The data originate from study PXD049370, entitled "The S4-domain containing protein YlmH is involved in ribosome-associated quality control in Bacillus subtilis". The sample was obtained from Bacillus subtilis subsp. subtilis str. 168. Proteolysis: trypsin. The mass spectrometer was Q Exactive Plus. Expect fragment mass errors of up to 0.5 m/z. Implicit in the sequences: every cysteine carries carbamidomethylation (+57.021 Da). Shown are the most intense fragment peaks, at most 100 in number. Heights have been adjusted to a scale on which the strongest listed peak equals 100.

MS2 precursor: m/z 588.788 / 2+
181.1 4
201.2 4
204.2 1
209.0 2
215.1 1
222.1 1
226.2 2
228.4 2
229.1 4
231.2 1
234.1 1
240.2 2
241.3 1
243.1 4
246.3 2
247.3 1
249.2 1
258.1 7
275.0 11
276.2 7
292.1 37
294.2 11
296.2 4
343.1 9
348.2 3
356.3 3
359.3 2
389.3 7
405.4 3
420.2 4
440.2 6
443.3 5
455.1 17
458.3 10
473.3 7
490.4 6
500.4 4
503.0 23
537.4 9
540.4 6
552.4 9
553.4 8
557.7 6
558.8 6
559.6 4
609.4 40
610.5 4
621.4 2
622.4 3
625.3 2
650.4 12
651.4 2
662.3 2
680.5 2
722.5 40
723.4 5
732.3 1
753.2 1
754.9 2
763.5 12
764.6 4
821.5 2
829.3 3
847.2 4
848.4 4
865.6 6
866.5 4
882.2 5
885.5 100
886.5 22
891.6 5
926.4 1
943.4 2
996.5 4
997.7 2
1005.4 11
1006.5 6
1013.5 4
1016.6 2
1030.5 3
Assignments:
348.2: y3 +NSK
552.4: y5 +GF
609.4: y6 +G
722.5: y7 +L
885.5: y8 +Y
443.3: y8++
292.1: b2 +YQ
455.1: b3 +Y
625.3: b5 +LG
829.3: b7 +GF
943.4: b8 +N
1030.5: b9 +S
996.5: y9-NH3
540.4: a4
610.5: y6 iso1
723.4: y7 iso1
886.5: y8 iso1
Candidate peptides:
1. YQYLGGFNSK - 0.99
Modified residues: none
Theoretical neutral mass: 1175.5611 Da
Explained intensity: 51%
Bonds covered: 7 of 9
Species: Bacillus subtilis
Measured neutral mass: 1175.561 Da
Termini: one end was not made by the enzyme